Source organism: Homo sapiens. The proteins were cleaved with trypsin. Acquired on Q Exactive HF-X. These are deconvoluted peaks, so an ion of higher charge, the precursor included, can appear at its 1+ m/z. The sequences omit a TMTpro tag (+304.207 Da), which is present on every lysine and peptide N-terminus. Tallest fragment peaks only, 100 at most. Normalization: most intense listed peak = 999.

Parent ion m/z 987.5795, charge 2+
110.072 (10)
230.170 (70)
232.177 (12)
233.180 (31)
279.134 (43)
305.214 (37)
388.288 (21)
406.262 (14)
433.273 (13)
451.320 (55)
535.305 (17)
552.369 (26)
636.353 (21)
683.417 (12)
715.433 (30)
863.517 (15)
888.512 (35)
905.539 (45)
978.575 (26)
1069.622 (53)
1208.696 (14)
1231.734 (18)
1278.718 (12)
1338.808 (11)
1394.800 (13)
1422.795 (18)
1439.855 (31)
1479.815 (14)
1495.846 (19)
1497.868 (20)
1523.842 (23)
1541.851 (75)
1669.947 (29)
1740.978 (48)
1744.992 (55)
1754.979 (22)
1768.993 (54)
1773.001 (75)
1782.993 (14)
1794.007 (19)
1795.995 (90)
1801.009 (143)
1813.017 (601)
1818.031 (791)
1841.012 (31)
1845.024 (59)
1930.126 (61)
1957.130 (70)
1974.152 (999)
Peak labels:
- cleaved tag, 305.214
- b1, 406.262
- y1, 451.320
- b2, 535.305
- y2, 552.369
- b3, 636.353
- y3, 715.433
- b5-NH3, 888.512
- b5, 905.539
- parent-H2O(2+), 978.575
- y7, 1069.622
- y8-NH3, 1208.696
- y9, 1338.808
- a10, 1394.800
- b10, 1422.795
- y10, 1439.855
- a11, 1495.846
- b11, 1523.842
- parent, 1974.152
Likeliest peptide: TETIRPASVYTK [90%]
Modifications: only the fixed ones; Calculated monoisotopic mass: 1973.1443 Da; Error: +0.1 ppm; Matched intensity: 37%; Neutral mass: 1973.144 Da